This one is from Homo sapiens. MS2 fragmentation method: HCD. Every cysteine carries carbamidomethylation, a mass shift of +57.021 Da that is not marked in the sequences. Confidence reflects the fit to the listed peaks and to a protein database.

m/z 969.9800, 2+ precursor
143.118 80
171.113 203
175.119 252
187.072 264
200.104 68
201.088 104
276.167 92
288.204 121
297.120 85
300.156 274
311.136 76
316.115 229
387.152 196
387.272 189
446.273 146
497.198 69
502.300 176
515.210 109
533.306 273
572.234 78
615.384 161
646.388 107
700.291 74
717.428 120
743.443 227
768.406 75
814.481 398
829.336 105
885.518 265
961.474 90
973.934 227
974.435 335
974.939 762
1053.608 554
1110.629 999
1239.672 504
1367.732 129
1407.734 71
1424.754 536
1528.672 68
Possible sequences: {"GEEAQGQEGPAAAQLDVLR": "99%"}
Mods: none | Chemical formula: C80H131N25O31 | Monoisotopic mass: 1937.9443 Da | Mass error: +0.6 ppm | Explained intensity: 67% | Bonds covered: 16 of 18 | Protein match: Guanine nucleotide exchange factor for Rab-3A (RAB3IL1, Q8TBN0) | Neutral mass: 1937.945 Da | Order not fixed by the main ion series: G1-E2, P10-A11
Fragment assignments:
1110.629  y11
1053.608  y10
1424.754  y14
1239.672  y12
814.481  y7
885.518  y8
187.072  b2
175.119  y1
316.115  b3
743.443  y6
387.152  b4
387.272  y3
502.300  y4
615.384  y5
1367.732  y13
288.204  y2
515.210  b5
829.336  b8
201.088  EA internal
961.474  parent-NH3^2
572.234  b6
700.291  b7
1407.734  y14-NH3
497.198  b5-H2O
200.104  AQ internal